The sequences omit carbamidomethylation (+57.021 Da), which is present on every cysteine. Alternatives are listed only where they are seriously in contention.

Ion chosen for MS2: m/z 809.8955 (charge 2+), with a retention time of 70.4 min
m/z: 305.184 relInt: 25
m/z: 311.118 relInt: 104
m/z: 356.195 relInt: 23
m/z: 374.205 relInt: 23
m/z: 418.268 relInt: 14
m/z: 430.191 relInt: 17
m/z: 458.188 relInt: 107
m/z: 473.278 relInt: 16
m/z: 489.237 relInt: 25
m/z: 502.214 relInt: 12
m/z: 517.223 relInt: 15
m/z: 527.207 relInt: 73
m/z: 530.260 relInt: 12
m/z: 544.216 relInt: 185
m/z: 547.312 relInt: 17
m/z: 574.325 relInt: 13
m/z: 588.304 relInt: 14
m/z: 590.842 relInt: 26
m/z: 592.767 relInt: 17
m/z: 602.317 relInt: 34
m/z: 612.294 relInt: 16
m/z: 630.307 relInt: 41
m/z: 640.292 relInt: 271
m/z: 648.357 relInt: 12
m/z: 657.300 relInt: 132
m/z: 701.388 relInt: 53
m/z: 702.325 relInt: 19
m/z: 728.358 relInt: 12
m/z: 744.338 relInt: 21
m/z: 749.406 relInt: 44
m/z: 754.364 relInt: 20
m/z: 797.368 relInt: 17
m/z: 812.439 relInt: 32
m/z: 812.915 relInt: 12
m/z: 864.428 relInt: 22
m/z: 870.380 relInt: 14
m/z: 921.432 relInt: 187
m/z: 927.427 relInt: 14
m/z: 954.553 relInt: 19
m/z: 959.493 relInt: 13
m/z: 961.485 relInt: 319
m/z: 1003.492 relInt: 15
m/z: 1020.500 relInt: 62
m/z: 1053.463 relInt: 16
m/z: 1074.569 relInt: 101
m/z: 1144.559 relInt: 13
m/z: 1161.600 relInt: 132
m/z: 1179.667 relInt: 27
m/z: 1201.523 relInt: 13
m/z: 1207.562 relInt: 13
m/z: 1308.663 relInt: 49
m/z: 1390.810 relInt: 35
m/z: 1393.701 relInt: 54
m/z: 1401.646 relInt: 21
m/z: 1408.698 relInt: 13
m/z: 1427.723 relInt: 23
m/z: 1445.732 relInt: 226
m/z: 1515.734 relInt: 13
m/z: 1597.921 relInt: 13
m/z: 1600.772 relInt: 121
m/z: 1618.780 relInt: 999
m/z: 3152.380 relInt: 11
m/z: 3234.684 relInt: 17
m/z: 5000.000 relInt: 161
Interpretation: [Acetyl]-MHFSIPDTTEISAK
Confidence: firm, 99%
Elemental formula: C71H111N17O24S | Monoisotopic mass: 1617.7709 Da | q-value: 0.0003 | Measured neutral mass: 1617.776 Da | Residues whose order the peaks leave open: A13-K14
Fragment annotation: y3 at 305.18; b2 at 311.12; y4 at 418.27; a3 at 430.19; b3 at 458.19; b4-H2O at 527.21; y5 at 547.31; b5-H2O at 640.29; y6 at 648.36; y7 at 749.41; y8 at 864.43; b7 at 870.38; y9 at 961.49; y10 at 1074.57; y11 at 1161.60; b10 at 1201.52; y12 at 1308.66; b12 at 1401.65; y13-H2O at 1427.72; y13 at 1445.73; precursor at 1618.78

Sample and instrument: This sample is of Adineta vaga origin. Recorded for this sample: material: whole animal soluble protein extract. Proteins were subjected to digestion with trypsin. The data come from timsTOF Pro.